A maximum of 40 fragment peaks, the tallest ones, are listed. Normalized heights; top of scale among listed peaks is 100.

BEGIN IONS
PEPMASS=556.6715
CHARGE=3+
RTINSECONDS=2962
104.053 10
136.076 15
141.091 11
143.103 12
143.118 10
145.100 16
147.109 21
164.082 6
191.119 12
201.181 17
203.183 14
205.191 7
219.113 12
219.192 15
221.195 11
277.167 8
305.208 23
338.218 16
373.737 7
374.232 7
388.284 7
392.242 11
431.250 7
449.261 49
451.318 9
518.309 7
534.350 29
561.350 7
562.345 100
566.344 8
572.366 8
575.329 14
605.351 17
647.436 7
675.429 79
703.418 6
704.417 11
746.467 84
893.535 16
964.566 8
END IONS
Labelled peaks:
219.113  internal-AF
305.208  intact tag
392.242  b1
431.250  b2-H2O
449.261  b2
451.318  y1
534.350  a3
562.345  b3
605.351  y3
647.436  a4
675.429  b4
704.417  y4
746.467  b5
893.535  b6
964.566  b7
Ranked matches: {"[iTRAQ8plex]-SGILAFAVGN[Ammonia-loss]K[iTRAQ8plex]": "favoured, 75%", "other": "outside chance, 25%"}

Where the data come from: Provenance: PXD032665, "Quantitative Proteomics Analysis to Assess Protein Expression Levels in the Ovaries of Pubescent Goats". Source species: Capra hircus. Recorded for this sample: strain: Anhui white goat; material: ovary; itraq mix: prepubertal and pubertal ovaries. Digestion: trypsin. Acquisition instrument: Q Exactive HF.